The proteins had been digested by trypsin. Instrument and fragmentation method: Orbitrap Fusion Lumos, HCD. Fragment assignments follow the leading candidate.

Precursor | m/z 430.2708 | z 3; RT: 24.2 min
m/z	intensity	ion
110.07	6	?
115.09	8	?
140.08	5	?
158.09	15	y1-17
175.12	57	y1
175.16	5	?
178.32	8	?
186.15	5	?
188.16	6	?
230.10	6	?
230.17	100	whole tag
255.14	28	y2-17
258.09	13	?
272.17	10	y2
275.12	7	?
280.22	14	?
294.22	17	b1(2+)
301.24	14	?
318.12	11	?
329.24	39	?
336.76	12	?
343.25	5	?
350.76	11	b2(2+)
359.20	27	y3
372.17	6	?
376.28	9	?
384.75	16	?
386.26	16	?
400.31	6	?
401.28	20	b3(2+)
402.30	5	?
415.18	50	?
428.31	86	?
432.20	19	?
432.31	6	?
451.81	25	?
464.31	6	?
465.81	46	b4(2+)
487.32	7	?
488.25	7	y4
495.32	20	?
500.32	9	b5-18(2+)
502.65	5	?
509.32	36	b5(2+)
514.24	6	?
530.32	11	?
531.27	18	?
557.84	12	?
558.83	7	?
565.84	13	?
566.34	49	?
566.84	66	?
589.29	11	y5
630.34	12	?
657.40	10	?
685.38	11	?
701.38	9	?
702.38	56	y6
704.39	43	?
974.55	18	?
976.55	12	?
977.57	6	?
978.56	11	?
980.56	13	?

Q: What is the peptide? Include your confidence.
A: (tmt)-K(tmt)ITESPR (confidence 99%)

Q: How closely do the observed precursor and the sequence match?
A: Theory gives m/z 430.2712; the error is then -0.8 ppm.

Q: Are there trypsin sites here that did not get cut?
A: 1, after K1.

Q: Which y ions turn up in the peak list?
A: y1, y2, y3, y4, y5 and y6.

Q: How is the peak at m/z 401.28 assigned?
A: Peak at m/z 401.28, assigned b3(2+): the first 3 residues (KIT), charge 2+.